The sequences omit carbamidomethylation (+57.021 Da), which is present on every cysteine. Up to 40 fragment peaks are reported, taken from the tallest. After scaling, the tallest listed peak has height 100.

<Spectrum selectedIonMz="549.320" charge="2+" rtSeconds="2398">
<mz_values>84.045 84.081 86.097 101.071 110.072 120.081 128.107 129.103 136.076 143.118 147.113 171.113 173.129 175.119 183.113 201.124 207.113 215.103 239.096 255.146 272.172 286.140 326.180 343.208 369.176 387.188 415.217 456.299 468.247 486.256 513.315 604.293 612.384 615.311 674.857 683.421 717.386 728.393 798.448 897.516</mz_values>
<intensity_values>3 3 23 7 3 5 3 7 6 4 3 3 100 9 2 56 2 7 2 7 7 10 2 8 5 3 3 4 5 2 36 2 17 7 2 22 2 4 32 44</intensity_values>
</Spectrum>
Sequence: TVVDAVGLAPR (0.99)
PTMs: none | Explained intensity: 84% | Bonds covered: 8 of 10 | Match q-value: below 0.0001 | Protein match: Transport protein of outer membrane lipoproteins (ABC superfamily, atp_bind) (Partial match) (FRAAL2864, Q0RLU6) | Residues: 135-145 | Measured neutral mass: 1096.625 Da | Residues whose order the peaks leave open: T1-V2, G7-L8
Fragment ions: 86.097 Imm-L/I, 143.118 int AV-CO, 171.113 int AV, 173.129 a2, 175.119 y1, 183.113 b2-H2O, 201.124 b2, 215.103 int VD, 255.146 y2-NH3, 272.172 y2, 286.140 int VDA, 326.180 y3-NH3, 343.208 y3, 415.217 b4, 468.247 b5-H2O, 486.256 b5, 513.315 y5, 612.384 y6, 683.421 y7, 798.448 y8, 897.516 y9

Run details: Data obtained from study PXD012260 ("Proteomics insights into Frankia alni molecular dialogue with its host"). Sample organism: Frankia alni ACN14a. Recorded for this sample: strain: ACN14a. Enzymatic digestion was performed using trypsin. The instrument was Q Exactive.